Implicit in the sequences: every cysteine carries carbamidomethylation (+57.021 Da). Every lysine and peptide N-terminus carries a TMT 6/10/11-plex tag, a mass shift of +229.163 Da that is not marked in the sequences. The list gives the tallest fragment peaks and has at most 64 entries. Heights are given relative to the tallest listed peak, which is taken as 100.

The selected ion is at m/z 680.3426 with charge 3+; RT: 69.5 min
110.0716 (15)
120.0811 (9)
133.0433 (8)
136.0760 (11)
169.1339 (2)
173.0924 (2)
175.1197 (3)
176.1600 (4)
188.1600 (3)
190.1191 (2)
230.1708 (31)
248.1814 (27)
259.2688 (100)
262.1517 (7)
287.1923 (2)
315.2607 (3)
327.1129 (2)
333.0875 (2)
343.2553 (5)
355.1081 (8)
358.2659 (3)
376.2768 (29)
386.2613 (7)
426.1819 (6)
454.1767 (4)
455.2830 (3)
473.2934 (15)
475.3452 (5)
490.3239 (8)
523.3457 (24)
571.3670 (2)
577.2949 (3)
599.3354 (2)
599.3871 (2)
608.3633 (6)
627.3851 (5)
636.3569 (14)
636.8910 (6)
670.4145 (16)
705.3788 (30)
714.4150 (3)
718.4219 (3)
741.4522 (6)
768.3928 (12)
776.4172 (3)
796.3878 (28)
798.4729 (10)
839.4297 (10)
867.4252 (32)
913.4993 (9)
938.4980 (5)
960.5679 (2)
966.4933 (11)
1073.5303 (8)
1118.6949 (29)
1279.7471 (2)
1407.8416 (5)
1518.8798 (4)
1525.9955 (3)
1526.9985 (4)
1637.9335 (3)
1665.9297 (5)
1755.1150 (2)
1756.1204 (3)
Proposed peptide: GVSYCAVCDGAFFK (secure)
Elemental formula: C86[13C]8H141N19[15N]2O25S2 | Calculated mass: 2038.0058 Da | Mass error: +0.1 ppm | Intensity explained: 49% | Bond coverage: 13 of 13 | Protein match: Thioredoxin reductase (trxB, P80880) | Residues: 131-144 | Precursor neutral mass: 2038.006 Da | Order not fixed by the main ion series: none
Peak assignments:
b6 867.4252
whole tag 230.1708
y1 376.2768
b5 796.3878
y2 523.3457
y3 670.4145
b3 473.2934
b4 636.3569
a5 768.3928
b7 966.4933
immonium Y 136.0760
y5 798.4729
a6 839.4297
immonium F 120.0811
y6 913.4993
immonium C(cam) 133.0433
y7 1073.5303
b2 386.2613
a4 608.3633
y4 741.4522
a7 938.4980
b3-H2O 455.2830
a2 358.2659
int CDG 333.0875
b1 287.1923

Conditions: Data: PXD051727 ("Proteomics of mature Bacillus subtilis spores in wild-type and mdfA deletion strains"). The analysed material came from Bacillus subtilis PY79. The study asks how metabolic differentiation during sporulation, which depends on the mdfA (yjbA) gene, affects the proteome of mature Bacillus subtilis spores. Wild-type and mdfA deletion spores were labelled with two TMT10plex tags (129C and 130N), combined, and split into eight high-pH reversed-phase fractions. The sample: strain: PY79; material: mature spores; extract: high pH reversed-phase peptide fraction; fraction: 5. The protein sample was treated with trypsin for digestion. Spectrometer: Orbitrap Fusion.